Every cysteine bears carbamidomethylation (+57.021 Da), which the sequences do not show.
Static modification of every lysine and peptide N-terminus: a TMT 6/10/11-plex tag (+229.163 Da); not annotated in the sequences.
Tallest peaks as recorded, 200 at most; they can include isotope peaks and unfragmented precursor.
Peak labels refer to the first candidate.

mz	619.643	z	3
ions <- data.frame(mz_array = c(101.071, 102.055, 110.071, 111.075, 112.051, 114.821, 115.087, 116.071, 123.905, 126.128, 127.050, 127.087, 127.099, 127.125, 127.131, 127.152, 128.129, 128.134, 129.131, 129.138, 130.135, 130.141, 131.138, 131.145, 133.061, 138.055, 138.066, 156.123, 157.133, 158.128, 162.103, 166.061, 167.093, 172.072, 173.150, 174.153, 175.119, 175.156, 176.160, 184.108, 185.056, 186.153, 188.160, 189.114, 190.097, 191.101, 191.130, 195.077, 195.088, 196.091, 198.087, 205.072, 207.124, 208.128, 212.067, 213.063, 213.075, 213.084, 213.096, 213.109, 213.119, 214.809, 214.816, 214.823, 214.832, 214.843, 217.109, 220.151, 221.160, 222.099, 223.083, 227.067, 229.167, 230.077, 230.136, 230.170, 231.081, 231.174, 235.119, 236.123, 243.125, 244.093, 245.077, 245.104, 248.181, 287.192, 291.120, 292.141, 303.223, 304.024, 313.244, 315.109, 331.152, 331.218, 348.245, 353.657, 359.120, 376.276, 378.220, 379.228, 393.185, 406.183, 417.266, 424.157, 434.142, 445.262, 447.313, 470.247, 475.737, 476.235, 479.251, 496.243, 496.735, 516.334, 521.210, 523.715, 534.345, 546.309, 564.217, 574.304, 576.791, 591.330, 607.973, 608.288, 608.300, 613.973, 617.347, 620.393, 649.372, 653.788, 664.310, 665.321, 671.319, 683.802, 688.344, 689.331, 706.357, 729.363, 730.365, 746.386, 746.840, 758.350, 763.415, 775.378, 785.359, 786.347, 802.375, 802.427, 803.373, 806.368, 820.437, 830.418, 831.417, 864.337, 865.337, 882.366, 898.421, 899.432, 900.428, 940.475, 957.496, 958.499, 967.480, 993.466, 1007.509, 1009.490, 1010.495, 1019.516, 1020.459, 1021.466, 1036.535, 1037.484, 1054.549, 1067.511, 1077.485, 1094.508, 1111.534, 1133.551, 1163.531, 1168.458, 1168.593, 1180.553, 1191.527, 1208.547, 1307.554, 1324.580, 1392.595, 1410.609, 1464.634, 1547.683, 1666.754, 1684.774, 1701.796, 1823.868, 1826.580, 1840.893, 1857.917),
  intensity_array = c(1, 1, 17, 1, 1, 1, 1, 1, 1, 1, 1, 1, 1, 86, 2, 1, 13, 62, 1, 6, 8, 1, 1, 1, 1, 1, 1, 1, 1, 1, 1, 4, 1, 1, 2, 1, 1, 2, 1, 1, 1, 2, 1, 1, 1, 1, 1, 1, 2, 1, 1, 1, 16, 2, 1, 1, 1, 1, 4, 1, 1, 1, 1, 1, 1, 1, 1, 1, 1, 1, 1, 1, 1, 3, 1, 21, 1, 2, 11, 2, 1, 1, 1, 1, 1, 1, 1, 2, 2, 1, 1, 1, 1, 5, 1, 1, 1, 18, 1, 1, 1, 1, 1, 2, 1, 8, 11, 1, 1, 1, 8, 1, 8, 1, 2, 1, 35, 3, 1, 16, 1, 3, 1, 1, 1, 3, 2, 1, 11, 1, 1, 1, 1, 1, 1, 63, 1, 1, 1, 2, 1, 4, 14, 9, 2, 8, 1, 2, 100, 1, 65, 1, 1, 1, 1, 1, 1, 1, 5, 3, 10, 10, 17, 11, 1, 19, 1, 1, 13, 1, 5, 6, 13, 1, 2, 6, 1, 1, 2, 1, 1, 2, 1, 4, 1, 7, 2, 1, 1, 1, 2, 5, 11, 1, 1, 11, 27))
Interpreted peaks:
376.276 → y1
447.313 → y2
534.345 → y3
649.372 → y4
763.415 → y5
820.437 → y6
957.496 → y7
479.251 → y7^2
1054.549 → y8
1168.593 → y9
331.218 → b1
445.262 → b2
574.304 → b3
689.331 → b4
803.373 → b5
900.428 → b6
1037.484 → b7
1094.508 → b8
1208.547 → b9
1410.609 → b11
516.334 → y3-18
746.386 → y5-17
802.427 → y6-18
940.475 → y7-17
470.247 → y7-18^2
1036.535 → y8-18
671.319 → b4-18
785.359 → b5-18
786.347 → b5-17
1020.459 → b7-17
1077.485 → b8-17
1191.527 → b9-17
1392.595 → b11-18
303.223 → a1
417.266 → a2
546.309 → a3
775.378 → a5
1009.490 → a7
1180.553 → a9
613.973 → parent-17^3
167.093 → internal HG-28
172.072 → internal GN
195.088 → internal HG
207.124 → internal PH-28
227.067 → internal ED-18
230.077 → internal DN
235.119 → internal PH
244.093 → internal NE
245.077 → internal ED
292.141 → internal PHG
359.120 → internal NED
406.183 → internal NPHG
424.157 → internal HGND
521.210 → internal PHGND
102.055 → immonium E
110.071 → immonium H
230.170 → intact tag
126.128 → reporter ion
127.125 → reporter ion
127.131 → reporter ion
128.129 → reporter ion
128.134 → reporter ion
129.131 → reporter ion
129.138 → reporter ion
130.135 → reporter ion
130.141 → reporter ion
131.138 → reporter ion
131.145 → reporter ion
111.075 → immonium H iso1
196.091 → internal HG iso1
208.128 → internal PH-28 iso1
231.081 → internal DN iso1
231.174 → intact tag iso1
236.123 → internal PH iso1
958.499 → y7 iso1
1010.495 → a7 iso1
1021.466 → b7-17 iso1
Peptide matches:
* TNEDNPHGNDSAK, almost certain
Mods: only the fixed ones
Chemical formula: C70[13C]8H123N21[15N]2O29
Calculated monoisotopic mass: 1855.9066 Da
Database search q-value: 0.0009
Protein match: X-ray repair cross-complementing protein 6 (XRCC6, P12956)
Residues: 170-182
Precursor neutral mass: 1855.907 Da
Peptide ends: one end was not made by the enzyme
Order not fixed by the main ion series: none

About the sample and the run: Source species: Homo sapiens. Experimental condition: material: esophageal biopsy; multiplexed: Barrett's esophagus, paired adjacent normal and non-Barrett's control biopsies. The digest was prepared with trypsin. Acquisition was done on Q Exactive HF-X. Fragment m/z values are singly charged equivalents where a charge could be assigned, and as recorded otherwise.